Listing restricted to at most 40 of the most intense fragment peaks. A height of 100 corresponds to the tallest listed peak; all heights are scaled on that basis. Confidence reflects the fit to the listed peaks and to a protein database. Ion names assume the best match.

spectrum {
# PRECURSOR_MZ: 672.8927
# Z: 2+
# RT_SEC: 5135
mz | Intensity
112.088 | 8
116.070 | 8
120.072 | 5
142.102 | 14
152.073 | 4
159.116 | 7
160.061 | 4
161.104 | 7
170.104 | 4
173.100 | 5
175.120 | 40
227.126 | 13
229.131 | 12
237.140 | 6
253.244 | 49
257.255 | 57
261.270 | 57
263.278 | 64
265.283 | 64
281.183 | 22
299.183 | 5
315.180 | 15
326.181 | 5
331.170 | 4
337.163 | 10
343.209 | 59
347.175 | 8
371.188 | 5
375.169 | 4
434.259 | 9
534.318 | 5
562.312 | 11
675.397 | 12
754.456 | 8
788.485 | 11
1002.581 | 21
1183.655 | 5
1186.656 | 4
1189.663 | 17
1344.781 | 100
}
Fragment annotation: 175.12: y1; 343.21: y3; 434.26: b1; 562.31: b3; 675.40: b4; 788.49: b5; 1002.58: b7; 229.13: y2-NH3; 326.18: y3-NH3; 534.32: a3; 1344.78: p; 112.09: imm(R-NH3)
Match: (tmtpro)-EGAIIVDPAR, probability 99%
Cleavages seen: 6 of 9
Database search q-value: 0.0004

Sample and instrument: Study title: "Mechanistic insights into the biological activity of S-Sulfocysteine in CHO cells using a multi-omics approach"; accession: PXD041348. This sample is of Cricetulus griseus origin. The sample: run type: fraction series; strain: CHO-K1 GS; material: cells; extract: tryptic peptides, high pH reversed-phase fraction; fraction: fraction 1. Protease used: trypsin. Run on timsTOF Pro.